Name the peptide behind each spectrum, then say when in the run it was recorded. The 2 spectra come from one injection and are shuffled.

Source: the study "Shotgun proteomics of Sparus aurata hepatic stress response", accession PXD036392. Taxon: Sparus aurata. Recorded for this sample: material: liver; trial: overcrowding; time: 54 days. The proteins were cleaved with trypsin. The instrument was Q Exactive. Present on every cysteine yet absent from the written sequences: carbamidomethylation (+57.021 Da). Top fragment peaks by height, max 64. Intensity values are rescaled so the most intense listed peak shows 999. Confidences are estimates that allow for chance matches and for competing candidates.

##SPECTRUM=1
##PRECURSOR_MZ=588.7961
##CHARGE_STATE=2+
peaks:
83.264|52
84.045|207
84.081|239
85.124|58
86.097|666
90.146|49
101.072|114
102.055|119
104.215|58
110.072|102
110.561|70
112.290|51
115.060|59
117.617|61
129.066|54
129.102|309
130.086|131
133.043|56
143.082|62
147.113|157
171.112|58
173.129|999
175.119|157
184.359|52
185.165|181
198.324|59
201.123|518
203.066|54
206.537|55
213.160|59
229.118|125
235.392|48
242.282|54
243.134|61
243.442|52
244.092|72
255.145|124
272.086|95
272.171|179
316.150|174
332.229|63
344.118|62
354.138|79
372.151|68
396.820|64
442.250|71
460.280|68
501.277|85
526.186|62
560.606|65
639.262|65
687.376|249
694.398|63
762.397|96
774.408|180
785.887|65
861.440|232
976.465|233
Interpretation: SLDSSVSTQPR
Posterior probability: 0.99
Identified fragments:
y1	175.119
y2	272.171
y4	501.277
y6	687.376
y7	774.408
y8	861.440
y9	976.465
b2	201.123
b3	316.150
y2-NH3	255.145
a2	173.129
internal DS	203.066
internal LD	229.118
immonium Q-NH3	84.045
immonium L/I	86.097
immonium Q	101.072
tR = 25.6 min

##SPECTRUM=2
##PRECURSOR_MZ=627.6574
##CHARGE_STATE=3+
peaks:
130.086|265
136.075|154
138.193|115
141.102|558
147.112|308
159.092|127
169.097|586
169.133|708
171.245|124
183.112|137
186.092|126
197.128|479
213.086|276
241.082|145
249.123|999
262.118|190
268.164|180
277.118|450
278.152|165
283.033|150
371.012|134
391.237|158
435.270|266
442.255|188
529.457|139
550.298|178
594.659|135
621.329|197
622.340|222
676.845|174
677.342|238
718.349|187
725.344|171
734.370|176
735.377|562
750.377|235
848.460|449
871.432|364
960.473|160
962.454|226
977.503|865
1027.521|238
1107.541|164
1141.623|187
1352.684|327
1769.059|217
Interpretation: APVFNPDLGVHEVDLMK
Posterior probability: 0.99
Identified fragments:
y1	147.112
y2	278.152
y3	391.237
y6	734.370
y7	871.432
y9	1027.521
y12	1352.684
y12++	676.845
b2	169.097
b3	268.164
y1-NH3	130.086
a2	141.102
y12++ 13C	677.342
tR = 104.6 min